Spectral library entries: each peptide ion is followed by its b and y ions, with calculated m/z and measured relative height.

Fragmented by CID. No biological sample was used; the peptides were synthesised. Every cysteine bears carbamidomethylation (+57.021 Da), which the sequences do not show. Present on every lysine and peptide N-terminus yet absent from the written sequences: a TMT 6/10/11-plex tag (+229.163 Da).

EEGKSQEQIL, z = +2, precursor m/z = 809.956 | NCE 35
359.213=0.030 b1
488.255=0.050 b2
495.287=0.010 b5²⁺
545.277=0.020 b3
559.316=0.050 b6²⁺
623.838=0.280 b7²⁺
687.867=1.000 b8²⁺
744.409=0.440 b9²⁺
902.535=0.020 b4
989.567=0.010 b5
1117.625=0.010 b6
1131.657=0.060 y8
1246.668=0.020 b7
1260.700=0.030 y9

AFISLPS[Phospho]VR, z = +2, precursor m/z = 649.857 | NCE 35
269.623=0.020 y4²⁺
274.187=0.490 y2
301.207=0.100 b1
326.165=0.030 y5²⁺
369.681=0.010 y6²⁺
426.223=0.020 y7²⁺
441.186=0.200 y3
448.276=0.180 b2
499.757=0.200 y8²⁺
538.238=0.420 y4
561.360=0.280 b3
738.355=0.120 y6
761.476=1.000 b5
851.439=0.040 y7
858.529=0.080 b6
998.507=0.080 y8
1025.527=0.030 b7
1124.595=0.110 b8

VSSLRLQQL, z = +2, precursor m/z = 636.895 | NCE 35
260.160=0.043 y2
386.748=0.348 b5²⁺
388.219=0.130 y3
416.271=0.174 b2
443.290=0.087 b6²⁺
472.780=0.043 y8²⁺
501.303=0.043 y4
503.303=0.261 b3
507.319=0.652 b7²⁺
571.348=1.000 b8²⁺
616.387=0.391 b4
657.404=0.087 y5
770.488=0.087 y6
772.488=0.130 b5
857.520=0.348 y7
885.572=0.087 b6
1013.630=0.130 b7

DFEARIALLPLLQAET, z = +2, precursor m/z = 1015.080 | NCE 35
345.197=0.280 b1
492.266=0.010 b2
573.329=0.020 b8²⁺
621.308=0.040 b3
629.871=0.100 b9²⁺
674.372=0.010 y6
692.345=0.040 b4
734.940=0.130 b11²⁺
769.451=0.040 y14²⁺
771.425=0.120 y7
791.482=0.200 b12²⁺
842.985=0.030 y15²⁺
848.446=0.060 b5
855.511=0.450 b13²⁺
884.509=0.110 y8
891.030=0.380 b14²⁺
955.551=1.000 b15²⁺
961.530=0.050 b6
997.593=0.220 y9
1032.568=0.050 b7
1068.630=0.010 y10
1145.652=0.110 b8
1258.736=0.340 b9
1337.815=0.010 y12
1408.852=0.130 y13
1468.873=0.030 b11
1581.957=0.040 b12
1684.963=0.390 y15
1710.015=0.010 b13

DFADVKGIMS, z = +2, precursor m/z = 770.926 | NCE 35
345.197=0.160 b1
492.266=0.070 b2
563.303=0.070 b3
567.832=0.320 b6²⁺
596.342=0.430 b7²⁺
652.884=1.000 b8²⁺
678.330=0.770 b4
718.405=0.850 b9²⁺
764.454=0.040 y5
777.398=0.040 b5
863.522=0.530 y6
978.549=0.080 y7
1049.586=0.070 y8
1196.655=0.110 y9

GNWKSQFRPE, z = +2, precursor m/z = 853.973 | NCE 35
245.113=0.010 y2
287.192=0.020 b1
382.190=0.010 y6²⁺
401.235=0.060 b2
516.306=0.020 b5²⁺
548.283=0.040 y4
560.819=0.020 y7²⁺
580.335=0.110 b6²⁺
587.314=0.070 b3
653.869=0.180 b7²⁺
676.341=0.030 y5
710.880=0.870 y9²⁺
731.920=1.000 b8²⁺
763.373=0.160 y6
780.446=0.560 b9²⁺
944.572=0.130 b4
1031.604=0.040 b5
1120.631=0.090 y7
1159.662=0.070 b6
1306.711=0.120 y8
1420.753=0.060 y9

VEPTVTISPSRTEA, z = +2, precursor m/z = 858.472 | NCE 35
329.239=0.200 b1
430.727=0.120 y8²⁺
458.281=0.530 b2
476.246=0.010 y4
530.785=0.010 y10²⁺
555.334=0.040 b3
563.278=0.010 y5
629.836=0.010 y12²⁺
656.382=0.090 b4
660.331=0.130 y6
694.357=0.010 y13²⁺
698.904=0.310 b11²⁺
747.363=0.200 y7
749.427=0.050 b12²⁺
755.450=0.180 b5
813.949=0.470 b13²⁺
961.495=0.240 y9
969.582=0.180 b7
1056.614=0.250 b8
1060.563=0.070 y10
1161.611=0.040 y11
1240.699=0.080 b10
1258.664=1.000 y12
1387.706=0.270 y13

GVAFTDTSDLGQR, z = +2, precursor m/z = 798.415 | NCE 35
287.192=0.080 b1
360.199=0.030 y3
386.260=0.160 b2
457.297=0.170 b3
473.283=1.000 y4
570.270=0.030 y10²⁺
588.310=0.020 y5
604.366=0.160 b4
605.789=0.030 y11²⁺
655.323=0.070 y12²⁺
675.342=0.040 y6
705.413=0.080 b5
776.390=0.860 y7
820.440=0.680 b6
891.417=0.060 y8
921.488=0.060 b7
992.464=0.130 y9
1008.520=0.040 b8
1123.547=0.930 b9
1139.533=0.110 y10
1210.570=0.170 y11
1236.631=0.080 b10
1293.652=0.030 b11
1309.638=0.030 y12
1421.711=0.060 b12

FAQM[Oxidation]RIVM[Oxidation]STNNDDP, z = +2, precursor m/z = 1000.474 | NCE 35
377.239=0.010 b1
762.290=0.010 y7
770.894=0.030 b11²⁺
812.359=0.050 y14²⁺
827.916=0.040 b12²⁺
879.471=0.200 b5
885.429=0.330 b13²⁺
942.943=1.000 b14²⁺
1091.623=0.020 b7
1238.659=0.010 b8

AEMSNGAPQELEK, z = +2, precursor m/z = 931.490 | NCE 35
301.207=0.042 b1
376.276=0.219 y1
430.250=0.188 b2
505.318=0.115 y2
561.290=0.146 b3
618.402=0.229 y3
648.322=0.094 b4
747.445=0.094 y4
762.365=0.177 b5
819.387=0.250 b6
875.504=0.031 y5
890.424=0.885 b7
972.556=1.000 y6
987.477=0.010 b8
1043.593=0.094 y7
1100.615=0.219 y8
1115.535=0.073 b9
1214.658=0.125 y9
1244.578=0.156 b10
1301.690=0.167 y10
1357.662=0.094 b11
1432.730=0.146 y11
1486.704=0.188 b12
1561.773=0.083 y12

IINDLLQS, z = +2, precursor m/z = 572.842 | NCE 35
234.108=0.080 y2
343.254=0.090 b1
347.193=0.030 y3
456.338=1.000 b2
460.277=0.090 y4
685.408=0.020 b4
798.492=0.240 b5
911.576=0.250 b6